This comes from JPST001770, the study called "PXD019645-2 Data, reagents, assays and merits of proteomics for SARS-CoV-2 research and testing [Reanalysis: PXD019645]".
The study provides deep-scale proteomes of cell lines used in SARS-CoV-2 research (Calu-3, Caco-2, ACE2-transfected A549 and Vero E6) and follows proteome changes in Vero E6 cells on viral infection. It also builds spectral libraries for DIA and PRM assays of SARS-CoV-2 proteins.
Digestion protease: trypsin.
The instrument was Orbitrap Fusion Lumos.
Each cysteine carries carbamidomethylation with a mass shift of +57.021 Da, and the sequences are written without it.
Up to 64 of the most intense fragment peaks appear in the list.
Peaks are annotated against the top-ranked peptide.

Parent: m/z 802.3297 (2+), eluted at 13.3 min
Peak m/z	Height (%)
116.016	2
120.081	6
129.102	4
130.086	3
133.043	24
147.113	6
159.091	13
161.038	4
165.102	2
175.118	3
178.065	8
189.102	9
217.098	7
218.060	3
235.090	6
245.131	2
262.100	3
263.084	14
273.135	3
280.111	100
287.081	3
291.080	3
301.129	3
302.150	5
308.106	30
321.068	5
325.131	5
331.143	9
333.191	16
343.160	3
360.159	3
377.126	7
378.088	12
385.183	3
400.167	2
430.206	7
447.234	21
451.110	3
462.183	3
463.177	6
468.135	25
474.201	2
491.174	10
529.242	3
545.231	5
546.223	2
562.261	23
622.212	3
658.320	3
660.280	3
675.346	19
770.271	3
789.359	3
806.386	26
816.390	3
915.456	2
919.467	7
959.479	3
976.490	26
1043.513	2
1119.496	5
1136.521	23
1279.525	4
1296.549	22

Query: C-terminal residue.
K = lysine.

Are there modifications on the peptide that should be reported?
No, none.

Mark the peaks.
147.113 y(1) +K; 333.191 y(2) +W; 447.234 y(3) +N; 562.261 y(4) +D; 675.346 y(5) +L; 806.386 y(6) +M; 919.467 y(7) +L; 976.490 y(8) +G; 1136.521 y(9) +C; 1296.549 y(10) +C; 308.106 b(2) +CF; 468.135 b(3) +C; 129.102 y(1)-H2O; 130.086 y(1)-NH3; 430.206 y(3)-NH3; 545.231 y(4)-NH3; 658.320 y(5)-NH3; 789.359 y(6)-NH3; 1119.496 y(9)-NH3; 1279.525 y(10)-NH3; 133.043 a(1); 280.111 a(2); 218.060 internal-CG; 245.131 internal-LM; 273.135 internal-NW-CO; 301.129 internal-NW; 321.068 internal-CC; 331.143 internal-CGL; 343.160 internal-LDN; 360.159 internal-MLD; 378.088 internal-CCG; 462.183 internal-CGLM; 474.201 internal-MLDN; 491.174 internal-CCGL; 529.242 internal-LDNW; 120.081 imm F; 159.091 imm W

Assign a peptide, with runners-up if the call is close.
CFCCGLMLDNWK, almost certain

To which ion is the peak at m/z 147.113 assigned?
Ion: y(1). m/z: 147.113. Corresponds to the last residue (K), charge 1+.

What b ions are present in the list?
b2 and b3.

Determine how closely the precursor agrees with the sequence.
The calculated m/z is 802.3299, so the error is -0.2 ppm.